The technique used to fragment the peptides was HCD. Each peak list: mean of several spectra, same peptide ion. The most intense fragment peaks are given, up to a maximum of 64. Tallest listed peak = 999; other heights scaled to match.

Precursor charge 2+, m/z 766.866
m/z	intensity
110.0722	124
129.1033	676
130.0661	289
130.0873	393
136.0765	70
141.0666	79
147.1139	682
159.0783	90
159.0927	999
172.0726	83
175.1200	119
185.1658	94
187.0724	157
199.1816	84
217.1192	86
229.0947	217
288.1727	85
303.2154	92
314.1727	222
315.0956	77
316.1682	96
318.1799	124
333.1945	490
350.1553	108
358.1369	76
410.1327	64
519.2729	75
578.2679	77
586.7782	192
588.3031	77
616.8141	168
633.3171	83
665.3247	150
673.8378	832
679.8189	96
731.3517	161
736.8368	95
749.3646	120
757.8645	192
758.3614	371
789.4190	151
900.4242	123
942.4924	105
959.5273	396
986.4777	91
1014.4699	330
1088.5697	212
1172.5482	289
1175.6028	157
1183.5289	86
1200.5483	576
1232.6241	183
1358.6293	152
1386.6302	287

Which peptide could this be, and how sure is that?
ADNGSEGLRNWWK
Reliability: 0.99
Alternative assignments: -

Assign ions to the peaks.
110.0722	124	?
129.1033	676	y1-H2O
130.0661	289	?
130.0873	393	y1-NH3
136.0765	70	?
141.0666	79	?
147.1139	682	y1
159.0783	90	a2
159.0927	999	Imm-W
172.0726	83	int. NG
175.1200	119	?
185.1658	94	?
187.0724	157	b2
199.1816	84	?
217.1192	86	?
229.0947	217	?
288.1727	85	?
303.2154	92	?
314.1727	222	?
315.0956	77	?
316.1682	96	y2-NH3
318.1799	124	?
333.1945	490	y2
350.1553	108	?
358.1369	76	b4
410.1327	64	?
519.2729	75	y3
578.2679	77	?
586.7782	192	?
588.3031	77	y9++
616.8141	168	y10++
633.3171	83	y4
665.3247	150	y11-NH3++
673.8378	832	y11++
679.8189	96	?
731.3517	161	y12++
736.8368	95	?
749.3646	120	?
757.8645	192	precursor-H2O++
758.3614	371	precursor-NH3++
789.4190	151	y5
900.4242	123	b9
942.4924	105	y7-NH3
959.5273	396	y7
986.4777	91	a10
1014.4699	330	b10
1088.5697	212	y8
1172.5482	289	a11
1175.6028	157	y9
1183.5289	86	b11-NH3
1200.5483	576	b11
1232.6241	183	y10
1358.6293	152	a12
1386.6302	287	b12

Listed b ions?
b2, b4, b9, b10, b11 and b12.

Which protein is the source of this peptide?
Protein HemY (hemY, P0ACB7), residues 241 to 253.

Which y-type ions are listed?
y1, y2, y3, y4, y5, y7, y8, y9, y10, y11 and y12.

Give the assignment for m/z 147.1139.
m/z 147.1139, ion y1, the last residue (K), charge 1+.